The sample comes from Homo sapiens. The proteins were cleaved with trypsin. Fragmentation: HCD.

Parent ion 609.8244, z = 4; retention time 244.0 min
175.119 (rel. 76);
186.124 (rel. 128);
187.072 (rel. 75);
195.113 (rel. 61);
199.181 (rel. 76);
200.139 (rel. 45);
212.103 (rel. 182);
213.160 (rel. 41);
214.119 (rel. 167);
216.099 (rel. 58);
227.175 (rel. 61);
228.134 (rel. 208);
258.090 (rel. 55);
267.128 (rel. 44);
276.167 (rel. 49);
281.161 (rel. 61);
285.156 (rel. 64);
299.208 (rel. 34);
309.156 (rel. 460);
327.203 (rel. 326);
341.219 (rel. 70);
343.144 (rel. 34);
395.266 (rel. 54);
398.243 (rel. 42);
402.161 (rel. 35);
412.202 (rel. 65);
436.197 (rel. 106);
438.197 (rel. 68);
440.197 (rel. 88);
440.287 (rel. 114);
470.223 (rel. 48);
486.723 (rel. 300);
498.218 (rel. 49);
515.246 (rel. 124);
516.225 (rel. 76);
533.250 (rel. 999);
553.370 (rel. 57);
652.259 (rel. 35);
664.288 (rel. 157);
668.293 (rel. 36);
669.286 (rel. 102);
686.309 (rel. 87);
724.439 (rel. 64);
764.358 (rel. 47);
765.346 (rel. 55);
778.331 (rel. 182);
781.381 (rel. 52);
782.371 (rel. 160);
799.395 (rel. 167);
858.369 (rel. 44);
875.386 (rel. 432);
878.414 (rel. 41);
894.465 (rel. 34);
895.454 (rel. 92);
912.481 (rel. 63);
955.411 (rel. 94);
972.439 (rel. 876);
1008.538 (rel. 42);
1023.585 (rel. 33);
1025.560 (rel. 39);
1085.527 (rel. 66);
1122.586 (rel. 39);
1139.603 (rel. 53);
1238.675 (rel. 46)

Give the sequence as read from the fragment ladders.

The precursor at m/z 609.8244 with charge 4+ has a neutral mass of 2435.268 Da.

y series (read from the C-terminus; start 19.018, water plus a proton):
y1 175.119: +156.101 = R
y2 276.167: +101.048 = T
y3 436.197: +160.030 = C(+57.02)
y4 533.250: +97.053 = P
y5 664.288: +131.038 = M
y6 778.331: +114.043 = N
y7 875.386: +97.055 = P
y8 972.439: +97.053 = P
y9 1085.527: +113.088 = L/I
MH+ - last y ion: 1350.75 = a stretch that the mass alone does not identify

b series, read from the N-terminus, beginning at a proton (1.007):
b? 187.072: +186.065 = possibly W, or A + D, or E + G
b? 402.161: +215.089 = possibly N + T, or Q + S
b? 515.246: +113.085 = L/I
b? 686.309: +171.063 = possibly G + N
b? 799.395: +113.086 = L/I
b? 912.481: +113.086 = L/I
b? 1025.560: +113.079 = L/I
b? 1139.603: +114.043 = N
b? 1238.675: +99.072 = V

Across the two ladders, b 1238.675 to the complement of y 1085.527: 113.08 = L/I

Reading, N- to C-terminus: (186.065 Da)(215.089 Da)L(171.063 Da)LLLNVLLPPNMPC(cam)TR (unresolved stretches are given as masses). Read L as L or I.

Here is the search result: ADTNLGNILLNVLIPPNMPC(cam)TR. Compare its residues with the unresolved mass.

The gap of 186.065 is AD, calculated 186.064.
The gap of 215.089 is TN, calculated 215.091.
The gap of 171.063 is GN, calculated 171.064.
Calculated mass 2435.266 Da; observed 2435.268 Da.

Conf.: high, 99%
Assigned peaks: 533.250: y4 | 972.439: y8 | 309.156: int PPN | 875.386: y7 | 327.203: int LNV | 486.723: y8++ | 228.134: int NL | 212.103: int PN | 778.331: y6 | 799.395: b8 | 214.119: int NV | 782.371: b8-NH3 | 664.288: y5 | 186.124: int NV-CO | 515.246: b5 | 440.287: int LLNV | 436.197: y3 | 669.286: b7-NH3 | 955.411: y8-NH3 | 895.454: b9-NH3 | 440.197: int PPNM | 686.309: b7 | 516.225: y4-NH3 | 199.181: int IL-CO | 175.119: y1 | 187.072: b2 | 341.219: int NIL | 438.197: y7++ | 1085.527: y9 | 285.156: int NLG | 912.481: b9 | 227.175: int IL | 195.113: int PP | 216.099: int TN | 258.090: int PC(cam) | 1139.603: b11 | 781.381: b8-H2O | 498.218: b5-NH3 | 276.167: y2 | 1238.675: b12 | 200.139: int NL-CO | 267.128: y4++ | 398.243: int LGNI | 1008.538: b10-NH3 | 213.160: int VL | 1025.560: b10 | 1122.586: b11-NH3 | 402.161: b4 | 894.465: b9-H2O | 343.144: int PNM